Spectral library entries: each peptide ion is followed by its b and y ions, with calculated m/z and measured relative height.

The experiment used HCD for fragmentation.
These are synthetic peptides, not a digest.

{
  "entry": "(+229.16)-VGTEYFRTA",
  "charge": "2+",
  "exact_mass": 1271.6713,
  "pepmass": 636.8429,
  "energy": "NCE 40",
  "peak_list": [[191.103,18,"y2"],[329.239,31,"b1"],[347.204,8,"y3"],[386.260,11,"b2"],[487.308,18,"b3"],[494.272,8,"y4"],[541.795,32,"b7^2"],[592.319,5,"b8^2"],[616.350,100,"b4"],[657.336,29,"y5"],[779.414,61,"b5"],[786.378,6,"y6"],[887.426,5,"y7"],[926.482,18,"b6"],[944.447,42,"y8"]]
}

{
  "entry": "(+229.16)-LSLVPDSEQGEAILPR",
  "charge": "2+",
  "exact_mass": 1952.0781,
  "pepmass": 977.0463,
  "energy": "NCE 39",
  "peak_list": [[175.119,13,"y1"],[272.172,21,"y2"],[343.254,42,"b1"],[385.256,9,"y3"],[430.286,73,"b2"],[498.340,4,"y4"],[543.370,100,"b3"],[569.377,26,"y5"],[642.439,87,"b4"],[698.420,4,"y6"],[755.441,9,"y7"],[854.518,14,"b6"],[883.500,14,"y8"],[941.551,5,"b7"],[1012.542,4,"y9"],[1070.593,6,"b8"],[1099.574,57,"y10"],[1214.601,7,"y11"],[1311.654,78,"y12"],[1410.722,12,"y13"],[1523.806,6,"y14"],[1610.838,12,"y15"]]
}

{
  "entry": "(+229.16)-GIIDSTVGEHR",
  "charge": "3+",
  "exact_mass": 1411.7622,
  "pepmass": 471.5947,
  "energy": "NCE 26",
  "peak_list": [[156.593,2,"y2^2"],[175.119,7,"y1"],[249.625,8,"y4^2"],[299.159,18,"y5^2"],[312.178,16,"y2"],[393.199,8,"y7^2"],[400.276,20,"b2"],[441.220,7,"y3"],[450.712,2,"y8^2"],[498.242,100,"y4"],[513.360,19,"b3"],[597.310,40,"y5"],[619.833,2,"b10^2"],[628.387,37,"b4"],[698.358,10,"y6"],[715.419,18,"b5"],[785.390,7,"y7"],[816.466,33,"b6"],[900.417,4,"y8"],[915.535,1,"b7"],[1101.599,1,"b9"]]
}

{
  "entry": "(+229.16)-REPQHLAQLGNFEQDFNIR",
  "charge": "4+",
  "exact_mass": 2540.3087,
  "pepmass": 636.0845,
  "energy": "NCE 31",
  "peak_list": [[175.119,10,"y1"],[275.161,1,"y4^2"],[288.203,7,"y2"],[330.861,1,"b6^3"],[354.540,3,"b7^3"],[386.271,1,"b1"],[396.704,2,"y6^2"],[397.226,18,"b8^3"],[402.246,10,"y3"],[434.921,5,"b9^3"],[439.246,11,"b5^2"],[453.928,10,"b10^3"],[491.942,17,"b11^3"],[495.788,11,"b6^2"],[515.314,3,"b2"],[531.306,34,"b7^2"],[534.759,2,"y8^2"],[540.965,21,"b12^3"],[549.314,26,"y4"],[583.979,3,"b13^3"],[595.336,76,"b8^2"],[651.878,24,"b9^2"],[664.341,37,"y5"],[665.008,1,"b15^3"],[680.388,41,"b10^2"],[737.410,100,"b11^2"],[740.425,2,"b4"],[776.381,5,"y13^2"],[792.400,65,"y6"],[810.944,15,"b12^2"],[875.465,15,"b13^2"],[877.484,3,"b5"],[921.442,38,"y7"],[990.568,1,"b6"],[997.008,2,"b15^2"],[1068.511,11,"y8"],[1182.554,4,"y9"],[1239.575,3,"y10"]]
}

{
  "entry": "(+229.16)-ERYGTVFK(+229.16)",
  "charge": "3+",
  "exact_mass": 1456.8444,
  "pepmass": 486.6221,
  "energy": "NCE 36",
  "peak_list": [[258.161,19,"b2^2"],[262.176,5,"y2^2"],[339.692,1,"b3^2"],[359.213,7,"b1"],[376.276,51,"y1"],[418.727,6,"b5^2"],[468.261,10,"b6^2"],[472.276,19,"y6^2"],[515.314,2,"b2"],[523.344,100,"y2"],[541.795,11,"b7^2"],[550.327,9,"y7^2"],[622.413,25,"y3"],[723.460,6,"y4"],[735.399,1,"b4"],[780.482,8,"y5"],[836.446,4,"b5"],[935.515,6,"b6"],[943.545,9,"y6"],[1082.583,6,"b7"]]
}

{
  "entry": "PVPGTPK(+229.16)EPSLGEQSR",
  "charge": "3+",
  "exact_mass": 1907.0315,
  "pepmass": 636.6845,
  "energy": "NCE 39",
  "peak_list": [[175.119,12,"y1"],[197.128,23,"b2"],[262.151,2,"y2"],[390.210,11,"y3"],[437.225,8,"y8^2"],[519.252,3,"y4"],[576.274,21,"y5"],[680.375,8,"y10^2"],[689.358,12,"y6"],[728.901,100,"y11^2"],[776.390,13,"y7"],[779.425,13,"y12^2"],[807.936,29,"y13^2"],[856.462,99,"y14^2"],[873.442,64,"y8"],[1002.485,5,"y9"]]
}

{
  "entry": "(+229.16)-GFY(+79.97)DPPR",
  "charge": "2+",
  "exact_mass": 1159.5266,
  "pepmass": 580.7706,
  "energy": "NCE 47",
  "peak_list": [[175.119,99,"y1"],[272.172,22,"y2"],[287.192,20,"b1"],[369.224,100,"y3"],[434.260,23,"b2"],[677.290,9,"b3"],[792.317,17,"b4"]]
}